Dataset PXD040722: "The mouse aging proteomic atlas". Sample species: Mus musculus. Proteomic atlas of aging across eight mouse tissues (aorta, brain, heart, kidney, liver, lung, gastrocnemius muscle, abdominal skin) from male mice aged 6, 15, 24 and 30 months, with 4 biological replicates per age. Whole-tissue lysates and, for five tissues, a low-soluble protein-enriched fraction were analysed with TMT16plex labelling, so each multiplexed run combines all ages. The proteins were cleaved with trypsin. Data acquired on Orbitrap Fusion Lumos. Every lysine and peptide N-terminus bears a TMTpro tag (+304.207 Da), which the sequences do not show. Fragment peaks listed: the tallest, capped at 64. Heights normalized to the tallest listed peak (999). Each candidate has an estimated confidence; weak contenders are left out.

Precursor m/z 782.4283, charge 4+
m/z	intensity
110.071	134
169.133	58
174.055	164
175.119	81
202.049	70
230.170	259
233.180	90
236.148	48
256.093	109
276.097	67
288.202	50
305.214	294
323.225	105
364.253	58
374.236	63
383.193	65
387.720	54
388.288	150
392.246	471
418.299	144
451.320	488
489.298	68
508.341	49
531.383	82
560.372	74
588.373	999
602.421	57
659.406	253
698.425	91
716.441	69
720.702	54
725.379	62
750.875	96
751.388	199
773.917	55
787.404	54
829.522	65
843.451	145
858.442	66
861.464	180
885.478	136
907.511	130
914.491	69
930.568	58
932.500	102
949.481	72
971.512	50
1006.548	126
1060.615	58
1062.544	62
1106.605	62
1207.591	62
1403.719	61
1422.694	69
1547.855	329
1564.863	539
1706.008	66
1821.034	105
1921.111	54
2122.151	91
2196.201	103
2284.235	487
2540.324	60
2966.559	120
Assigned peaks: 110.071 immonium H | 305.214 tag ion | 364.253 a1+ | 383.193 internal PVAD | 392.246 b1+ | 451.320 y1+ | 489.298 b2+ | 560.372 a3+ | 588.373 b3+ | 659.406 b4+ | 698.425 y3-H2O+ | 716.441 y3+ | 829.522 y4+ | 843.451 b6-H2O+ | 861.464 b6+ | 914.491 b7-H2O+ | 930.568 y5+ | 932.500 b7+ | 971.512 b8-H2O+ | 1207.591 b9+ | 1706.008 y9+ | 1821.034 y10+
Assignment: SPVADSAGW(+31.99)VDVDKETLQHK (0.90)
Chemical formula: C119[13C]21H223N29[15N]6O44
Theoretical neutral mass: 3125.6815 Da
Precursor error: +0.8 ppm
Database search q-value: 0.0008
Source protein: Sulfide:quinone oxidoreductase, mitochondrial (Sqor, Q9R112)
Position in protein: 307-326
Protein's organism: Mus musculus